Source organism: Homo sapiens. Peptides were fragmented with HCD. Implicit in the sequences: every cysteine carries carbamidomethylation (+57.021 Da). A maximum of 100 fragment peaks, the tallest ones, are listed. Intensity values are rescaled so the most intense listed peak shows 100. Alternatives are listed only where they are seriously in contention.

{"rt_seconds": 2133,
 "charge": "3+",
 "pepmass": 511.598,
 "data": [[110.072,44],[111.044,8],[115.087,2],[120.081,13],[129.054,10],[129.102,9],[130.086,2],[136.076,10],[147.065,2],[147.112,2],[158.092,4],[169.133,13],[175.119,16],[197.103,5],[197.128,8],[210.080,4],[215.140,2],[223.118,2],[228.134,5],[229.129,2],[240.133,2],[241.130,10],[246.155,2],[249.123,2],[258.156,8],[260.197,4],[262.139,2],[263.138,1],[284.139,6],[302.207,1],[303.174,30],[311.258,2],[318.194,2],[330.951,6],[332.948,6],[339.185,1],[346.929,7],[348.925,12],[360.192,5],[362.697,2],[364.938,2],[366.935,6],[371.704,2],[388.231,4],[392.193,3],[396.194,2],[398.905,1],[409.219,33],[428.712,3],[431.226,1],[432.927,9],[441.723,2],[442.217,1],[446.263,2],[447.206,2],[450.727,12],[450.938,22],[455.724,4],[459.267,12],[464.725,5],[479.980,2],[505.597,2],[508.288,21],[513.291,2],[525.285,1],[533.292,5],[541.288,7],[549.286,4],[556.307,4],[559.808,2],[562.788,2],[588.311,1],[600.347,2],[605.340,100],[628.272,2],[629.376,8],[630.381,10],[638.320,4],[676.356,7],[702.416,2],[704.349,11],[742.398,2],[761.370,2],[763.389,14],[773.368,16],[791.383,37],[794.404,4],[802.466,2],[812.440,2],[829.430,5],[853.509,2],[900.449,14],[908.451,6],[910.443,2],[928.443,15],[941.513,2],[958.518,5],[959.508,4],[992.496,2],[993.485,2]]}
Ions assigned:
- 175.119: y1 +R
- 246.155: y2 +A
- 409.219: y3 +Y
- 508.288: y4 +V
- 605.340: y5 +P
- 303.174: y5++
- 742.398: y6 +H
- 371.704: y6++
- 829.430: y7 +S
- 992.496: y8 +Y
- 638.320: y10++ +PW
- 258.156: b2 +TR
- 541.288: b4 +PW
- 704.349: b5 +Y
- 791.383: b6 +S
- 396.194: b6++
- 928.443: b7 +H
- 464.725: b7++
- 562.788: b9++ +PV
- 158.092: y1-NH3
- 229.129: y2-NH3
- 392.193: y3-NH3
- 588.311: y5-NH3
- 241.130: b2-NH3
- 262.139: b4-H2O++
- 773.368: b6-H2O
- 455.724: b7-H2O++
- 513.291: a4
- 676.356: a5
- 763.389: a6
- 900.449: a7
- 505.597: parent-H2O+++
- 169.133: internal PV-CO
- 197.128: internal PV
- 263.138: internal VY
- 284.139: internal PW
- 360.192: internal PVY
- 431.226: internal PVYA
- 447.206: internal PWY
- 110.072: Imm-H
- 136.076: Imm-Y
Matches:
#1 TRPWYSHPVYAR (prob. 99%)
Molecular formula: C72H101N21O17
Theoretical neutral mass: 1531.7684 Da
Bonds covered: 9 of 11
Protein match: Gem-associated protein 8 (GEMIN8, Q9NWZ8)
Measured neutral mass: 1531.772 Da
Residues the ladder does not order: T1-R2, P3-W4